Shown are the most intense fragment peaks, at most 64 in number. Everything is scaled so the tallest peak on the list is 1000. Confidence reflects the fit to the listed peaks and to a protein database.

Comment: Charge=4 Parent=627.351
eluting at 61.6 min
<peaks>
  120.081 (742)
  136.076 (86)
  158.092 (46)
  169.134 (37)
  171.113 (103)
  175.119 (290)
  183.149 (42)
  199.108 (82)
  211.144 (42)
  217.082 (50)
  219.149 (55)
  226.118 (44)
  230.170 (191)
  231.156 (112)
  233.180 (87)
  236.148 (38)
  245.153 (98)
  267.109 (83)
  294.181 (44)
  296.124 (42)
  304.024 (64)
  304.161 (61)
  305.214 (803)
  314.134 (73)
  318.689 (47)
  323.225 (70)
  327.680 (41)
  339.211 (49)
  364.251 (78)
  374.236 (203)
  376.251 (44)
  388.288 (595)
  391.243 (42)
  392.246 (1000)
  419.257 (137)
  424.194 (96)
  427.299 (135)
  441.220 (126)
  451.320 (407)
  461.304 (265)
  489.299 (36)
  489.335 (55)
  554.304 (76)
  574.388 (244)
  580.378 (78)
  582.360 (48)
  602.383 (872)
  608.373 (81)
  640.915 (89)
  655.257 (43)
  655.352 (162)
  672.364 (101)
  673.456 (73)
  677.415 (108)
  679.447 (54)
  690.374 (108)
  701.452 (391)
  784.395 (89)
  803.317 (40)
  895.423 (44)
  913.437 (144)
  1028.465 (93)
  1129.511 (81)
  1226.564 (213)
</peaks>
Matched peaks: 175.12 (y1), 304.16 (y2), 441.22 (y3), 554.30 (y4), 655.35 (y5), 784.40 (y6), 913.44 (y7), 1028.47 (y8), 1129.51 (y9), 1226.56 (y10), 392.25 (b1), 489.30 (b2), 602.38 (b3), 701.45 (b4), 640.92 (b6^2), 158.09 (y1-17), 424.19 (y3-17), 895.42 (y7-18), 364.25 (a1), 461.30 (a2), 574.39 (a3), 673.46 (a4), 171.11 (internal PT-28), 183.15 (internal PI-28), 199.11 (internal PT), 211.14 (internal PI), 217.08 (internal TD), 267.11 (internal HE), 296.12 (internal PTD-18), 314.13 (internal PTD), 580.38 (internal FK(tmtpro)), 679.45 (internal VFK(tmtpro)), 120.08 (imm(F)), 305.21 (cleaved tag)
Possible identities:
1. (tmtpro)-SPIVFK(tmtpro)PTDEETIHER (confidence 99%)
Formula: C100[13C]14H182N24[15N]4O34
Monoisotopic mass: 2505.3724 Da
Observed mass: 2505.375 Da
Order taken from the database: F5-K6

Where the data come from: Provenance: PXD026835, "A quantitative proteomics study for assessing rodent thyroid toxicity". Sample origin: Rattus norvegicus. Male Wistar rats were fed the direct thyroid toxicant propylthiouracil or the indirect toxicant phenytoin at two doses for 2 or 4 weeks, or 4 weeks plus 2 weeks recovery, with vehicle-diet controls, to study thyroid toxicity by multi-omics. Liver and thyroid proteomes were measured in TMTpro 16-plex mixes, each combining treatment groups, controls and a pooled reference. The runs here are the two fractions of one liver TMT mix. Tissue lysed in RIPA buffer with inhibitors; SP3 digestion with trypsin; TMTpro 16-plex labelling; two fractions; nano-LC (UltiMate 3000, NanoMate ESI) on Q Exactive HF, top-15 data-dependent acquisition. Cleavage enzyme: trypsin. Fragmentation: HCD; instrument: Q Exactive HF.